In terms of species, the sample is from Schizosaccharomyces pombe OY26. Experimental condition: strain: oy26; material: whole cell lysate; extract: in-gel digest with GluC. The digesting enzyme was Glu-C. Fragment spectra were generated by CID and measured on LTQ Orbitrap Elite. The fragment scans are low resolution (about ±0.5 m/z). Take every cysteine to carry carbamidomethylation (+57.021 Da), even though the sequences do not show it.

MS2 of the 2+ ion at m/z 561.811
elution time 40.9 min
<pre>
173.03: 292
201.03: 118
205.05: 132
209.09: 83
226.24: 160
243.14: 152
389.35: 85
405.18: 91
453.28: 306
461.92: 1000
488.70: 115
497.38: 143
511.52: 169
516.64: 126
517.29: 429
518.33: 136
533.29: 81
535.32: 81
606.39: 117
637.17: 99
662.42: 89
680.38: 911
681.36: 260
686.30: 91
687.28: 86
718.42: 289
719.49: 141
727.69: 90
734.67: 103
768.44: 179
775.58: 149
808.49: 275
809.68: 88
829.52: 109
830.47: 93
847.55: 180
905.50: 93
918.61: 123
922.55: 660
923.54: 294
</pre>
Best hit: TVNKYKIAGE
Estimated confidence: almost certain
Lower-ranked matches: none close
Modified residues: none; Molecular formula: C50H83N13O16; Calculated monoisotopic mass: 1121.6081 Da; Intensity explained: 64%; Bonds covered: 8 of 9; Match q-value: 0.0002; Source protein: Curved DNA-binding protein (cdb4, Q09184); Residues: 21-30; Species: Schizosaccharomyces pombe; Measured neutral mass: 1121.607 Da
What each peak is: 205.05 -> y2 | 389.35 -> y4 | 517.29 -> y5 | 680.38 -> y6 | 808.49 -> y7 | 922.55 -> y8 | 461.92 -> y8^2 | 511.52 -> y9^2 | 201.03 -> b2 | 606.39 -> b5 | 847.55 -> b7 | 918.61 -> b8 | 662.42 -> y6-H2O | 905.50 -> y8-NH3 | 829.52 -> b7-H2O | 518.33 -> y5+i | 681.36 -> y6+i | 809.68 -> y7+i | 923.54 -> y8+i